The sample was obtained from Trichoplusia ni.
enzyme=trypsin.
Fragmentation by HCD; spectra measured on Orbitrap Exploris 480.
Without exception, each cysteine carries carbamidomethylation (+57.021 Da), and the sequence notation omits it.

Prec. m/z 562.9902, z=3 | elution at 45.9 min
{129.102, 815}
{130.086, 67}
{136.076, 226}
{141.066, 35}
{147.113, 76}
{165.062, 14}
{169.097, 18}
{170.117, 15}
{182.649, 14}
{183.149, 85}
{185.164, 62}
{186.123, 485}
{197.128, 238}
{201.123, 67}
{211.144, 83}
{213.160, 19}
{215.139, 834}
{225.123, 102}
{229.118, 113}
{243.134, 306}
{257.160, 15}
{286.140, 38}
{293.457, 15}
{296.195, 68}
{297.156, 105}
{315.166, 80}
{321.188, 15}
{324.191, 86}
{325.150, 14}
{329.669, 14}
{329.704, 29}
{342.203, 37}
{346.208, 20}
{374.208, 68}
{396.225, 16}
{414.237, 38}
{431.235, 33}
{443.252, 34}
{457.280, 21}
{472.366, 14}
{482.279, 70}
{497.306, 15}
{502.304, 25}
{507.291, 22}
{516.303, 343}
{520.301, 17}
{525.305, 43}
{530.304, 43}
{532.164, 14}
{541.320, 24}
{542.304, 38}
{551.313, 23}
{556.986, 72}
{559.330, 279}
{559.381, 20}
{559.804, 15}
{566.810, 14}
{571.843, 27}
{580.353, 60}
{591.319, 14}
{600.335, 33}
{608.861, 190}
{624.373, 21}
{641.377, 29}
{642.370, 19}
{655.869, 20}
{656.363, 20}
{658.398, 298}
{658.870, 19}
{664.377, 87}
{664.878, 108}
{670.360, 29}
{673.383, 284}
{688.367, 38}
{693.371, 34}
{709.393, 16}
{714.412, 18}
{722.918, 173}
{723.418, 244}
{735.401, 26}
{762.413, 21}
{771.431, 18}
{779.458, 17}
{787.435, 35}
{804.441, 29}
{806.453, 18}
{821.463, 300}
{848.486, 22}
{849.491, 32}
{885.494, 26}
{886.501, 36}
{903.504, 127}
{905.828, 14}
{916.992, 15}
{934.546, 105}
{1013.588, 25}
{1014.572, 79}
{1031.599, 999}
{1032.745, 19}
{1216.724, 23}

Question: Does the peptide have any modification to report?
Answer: None to report.

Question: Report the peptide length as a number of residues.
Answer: Residues: 15.

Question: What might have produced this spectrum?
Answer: ELVEGKPLYVGRAQK 99%

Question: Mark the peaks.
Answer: 1031.599: y9, 215.139: a2, 129.102: y1-H2O, 186.123: GK internal, 516.303: y9 2+, 243.134: b2, 821.463: y7, 658.398: y6, 673.383: y12 2+, 559.330: y5, 723.418: y13 2+ isotope, 136.076: immonium Y, 608.861: y11 2+, 722.918: y13 2+, 229.118: VE internal, 664.878: y12-H2O 2+ isotope, 297.156: EGK-H2O internal, 934.546: y8, 225.123: b2-H2O, 664.377: y12-H2O 2+, 324.191: b3-H2O, 183.149: PL-CO internal, 211.144: PL internal, 315.166: EGK internal, 1014.572: y9-NH3, 147.113: y1, 556.986: parent-H2O 3+, 482.279: y13 3+, 374.208: PLY internal, 130.086: y1-NH3, 201.123: VE-CO internal, 185.164: LV-CO internal, 580.353: y10 2+, 286.140: VEG internal, 542.304: y5-NH3, 414.237: VEGK internal, 342.203: b3, 329.704: y6 2+, 804.441: y7-NH3, 641.377: y6-NH3, 571.843: y10-NH3 2+, 735.401: b7-H2O, 502.304: y4, 1216.724: y11, 848.486: b8-H2O, 762.413: b14-NH3 2+, 656.363: b6, 346.208: y3, 213.160: LV internal, 779.458: y14 2+, 257.160: y2-H2O, 321.188: y6-NH3 2+